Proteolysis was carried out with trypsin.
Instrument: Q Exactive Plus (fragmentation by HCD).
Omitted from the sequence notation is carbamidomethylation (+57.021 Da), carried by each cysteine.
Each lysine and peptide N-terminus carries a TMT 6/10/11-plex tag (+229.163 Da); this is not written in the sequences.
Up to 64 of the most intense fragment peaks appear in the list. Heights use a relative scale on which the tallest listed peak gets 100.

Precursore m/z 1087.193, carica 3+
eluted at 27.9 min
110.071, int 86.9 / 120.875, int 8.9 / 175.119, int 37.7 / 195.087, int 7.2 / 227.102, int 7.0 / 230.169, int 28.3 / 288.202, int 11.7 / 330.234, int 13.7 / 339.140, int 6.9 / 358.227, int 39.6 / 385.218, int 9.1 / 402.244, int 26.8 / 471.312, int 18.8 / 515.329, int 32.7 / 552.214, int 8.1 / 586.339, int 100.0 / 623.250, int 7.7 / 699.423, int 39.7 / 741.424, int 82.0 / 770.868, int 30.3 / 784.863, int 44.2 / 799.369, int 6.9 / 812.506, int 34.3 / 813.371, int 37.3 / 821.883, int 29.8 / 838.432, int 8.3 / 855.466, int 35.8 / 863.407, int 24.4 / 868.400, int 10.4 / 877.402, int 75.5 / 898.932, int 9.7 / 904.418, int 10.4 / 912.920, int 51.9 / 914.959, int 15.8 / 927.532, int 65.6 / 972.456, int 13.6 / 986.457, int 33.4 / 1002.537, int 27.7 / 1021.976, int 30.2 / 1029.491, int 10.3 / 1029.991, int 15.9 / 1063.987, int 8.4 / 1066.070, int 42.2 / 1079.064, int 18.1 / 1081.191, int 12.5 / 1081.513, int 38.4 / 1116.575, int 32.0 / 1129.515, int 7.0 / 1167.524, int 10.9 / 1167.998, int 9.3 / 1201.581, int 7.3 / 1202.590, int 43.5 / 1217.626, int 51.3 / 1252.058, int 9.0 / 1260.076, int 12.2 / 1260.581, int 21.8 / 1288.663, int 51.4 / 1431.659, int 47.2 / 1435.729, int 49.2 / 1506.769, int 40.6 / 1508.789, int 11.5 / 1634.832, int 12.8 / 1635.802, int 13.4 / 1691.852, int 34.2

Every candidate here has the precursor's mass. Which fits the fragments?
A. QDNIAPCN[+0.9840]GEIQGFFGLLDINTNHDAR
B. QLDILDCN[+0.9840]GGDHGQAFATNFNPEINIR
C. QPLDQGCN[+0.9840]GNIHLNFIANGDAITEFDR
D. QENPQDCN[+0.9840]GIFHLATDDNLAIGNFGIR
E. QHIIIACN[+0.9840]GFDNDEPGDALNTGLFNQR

B, i.e. QLDILDCN[+0.9840]GGDHGQAFATNFNPEINIR.

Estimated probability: 99%
Fragment matches: 175.119: y1, 288.202: y2, 402.244: y3, 515.329: y4, 741.424: y6, 855.466: y7, 1002.537: y8, 1116.575: y9, 1217.626: y10, 1288.663: y11, 1435.729: y12, 1506.769: y13, 1634.832: y14, 1691.852: y15, 914.959: y16(2+), 1029.491: y19(2+), 358.227: b1, 471.312: b2, 586.339: b3, 699.423: b4, 812.506: b5, 927.532: b6, 1202.590: b8, 1431.659: b11, 784.863: b12(2+), 813.371: b13(2+), 877.402: b14(2+), 912.920: b15(2+), 986.457: b16(2+), 1021.976: b17(2+), 1129.515: b19(2+), 1260.076: b21(2+), 385.218: y3-NH3, 868.400: b14-H2O(2+), 1063.987: b18-NH3(2+), 330.234: a1, 1081.191: p-H2O(3+), 1081.513: p-NH3(3+), 195.087: internal HG, 227.102: internal PE, 110.071: imm(H), 230.169: intact tag, 1029.991: y19(2+) 13C, 1260.581: b21(2+) 13C